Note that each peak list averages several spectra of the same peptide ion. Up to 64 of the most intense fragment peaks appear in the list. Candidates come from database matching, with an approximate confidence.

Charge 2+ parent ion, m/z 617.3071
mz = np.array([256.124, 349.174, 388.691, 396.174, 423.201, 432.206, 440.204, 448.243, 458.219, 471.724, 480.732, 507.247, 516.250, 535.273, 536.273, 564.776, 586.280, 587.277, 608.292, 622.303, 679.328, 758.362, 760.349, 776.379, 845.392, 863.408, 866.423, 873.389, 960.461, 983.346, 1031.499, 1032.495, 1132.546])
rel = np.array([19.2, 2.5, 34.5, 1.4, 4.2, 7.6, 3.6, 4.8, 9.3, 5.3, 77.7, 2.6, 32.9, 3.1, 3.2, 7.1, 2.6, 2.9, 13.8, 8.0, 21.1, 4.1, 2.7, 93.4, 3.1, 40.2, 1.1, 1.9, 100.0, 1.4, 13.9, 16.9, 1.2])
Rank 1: TTAPSPGSSVSSR
Estimated confidence: very strong, 99%
Not ruled out: n/a
Elemental formula: C49H84N16O21
Intensity explained: 96%
Order taken from the database: S11-R13
Marked peaks: 960.46 = y10; 776.38 = y8; 480.73 = y10++; 863.41 = y9; 388.69 = y8++; 516.25 = y11++; 679.33 = y7; 256.12 = b3-H2O; 1032.50 = y11 iso1; 1031.50 = y11; 608.29 = precursor-H2O++; 458.22 = b5; 622.30 = y6; 432.21 = y9++; 471.72 = y10-H2O++; 448.24 = y4; 423.20 = y9-H2O++; 758.36 = y8-H2O; 440.20 = b5-H2O; 535.27 = y5; 845.39 = y9-H2O; 507.25 = y11-H2O++; 349.17 = y3; 1132.55 = y12

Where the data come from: The biological source of the sample is Zea mays. Peptides were fragmented with CID.